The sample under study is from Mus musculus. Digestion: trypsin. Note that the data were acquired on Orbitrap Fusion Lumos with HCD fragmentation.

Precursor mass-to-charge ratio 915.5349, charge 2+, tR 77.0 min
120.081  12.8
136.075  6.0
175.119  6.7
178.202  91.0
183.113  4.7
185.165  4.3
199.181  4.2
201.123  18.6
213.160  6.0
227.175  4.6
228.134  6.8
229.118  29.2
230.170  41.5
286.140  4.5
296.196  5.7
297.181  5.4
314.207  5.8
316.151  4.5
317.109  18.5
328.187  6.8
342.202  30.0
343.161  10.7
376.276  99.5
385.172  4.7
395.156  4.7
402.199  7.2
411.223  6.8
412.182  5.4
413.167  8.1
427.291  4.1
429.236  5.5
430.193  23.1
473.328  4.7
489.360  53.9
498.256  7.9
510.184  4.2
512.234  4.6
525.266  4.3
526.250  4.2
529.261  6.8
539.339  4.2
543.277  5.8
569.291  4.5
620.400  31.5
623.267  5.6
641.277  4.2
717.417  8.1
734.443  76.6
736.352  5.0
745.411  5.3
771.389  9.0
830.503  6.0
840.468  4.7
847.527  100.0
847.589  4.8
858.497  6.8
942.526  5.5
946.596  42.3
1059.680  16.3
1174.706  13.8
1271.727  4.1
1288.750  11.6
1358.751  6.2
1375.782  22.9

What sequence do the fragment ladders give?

Neutral precursor mass: 1829.055 Da, from m/z 915.5349 at charge 2+.

y series read C-terminus first; origin at water plus a proton (19.018):
y1 376.276: +357.258 = K(+229.16)
y2 489.360: +113.084 = L/I
y3 620.400: +131.040 = M
y4 734.443: +114.043 = N
y5 847.527: +113.084 = L/I
y6 946.596: +99.069 = V
y7 1059.680: +113.084 = L/I
y8 1174.706: +115.026 = D
y9 1288.750: +114.044 = N
y10 1375.782: +87.032 = S
Step from the final y ion to the whole peptide (MH+): 454.28 = a gap, not read here

Stepping through the b ions from the N-terminus, beginning from a proton (1.007):
b2 229.118: +228.111 = a gap (could be D + L/I, or E + V, or M + P, in either order)
b3 342.202: +113.084 = L/I
b? 771.389: +429.187 = a gap, not read here

From b 342.202, y 1375.782 and the neutral mass: 113.09 = L/I

The steps fix [gap 228.111]LLSNDLVLNMLK(tmt), where a mass stands for residues that they leave open. Read L as L or I.

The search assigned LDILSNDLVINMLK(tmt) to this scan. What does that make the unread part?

LD weighs 228.111, for the gap of 228.111.
Peptide mass: 1829.054 Da (calculated).

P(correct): 0.99
Assigned peaks:
185.165: int(LV-CO)
199.181: int(IL-CO)
201.123: a2
213.160: int(LV)
227.175: int(IL)
228.134: int(IN)
229.118: b2
230.170: cleaved tag
314.207: a3
317.109: int(SND)
328.187: int(DLV)
342.202: b3
343.161: int(NDL)
376.276: y1
429.236: int(DILS)
430.193: int(LSND)
489.360: y2
620.400: y3
717.417: y4-NH3
734.443: y4
771.389: b7
830.503: y5-NH3
847.527: y5
946.596: y6
1059.680: y7
1174.706: y8
1271.727: y9-NH3
1288.750: y9
1358.751: y10-NH3
1375.782: y10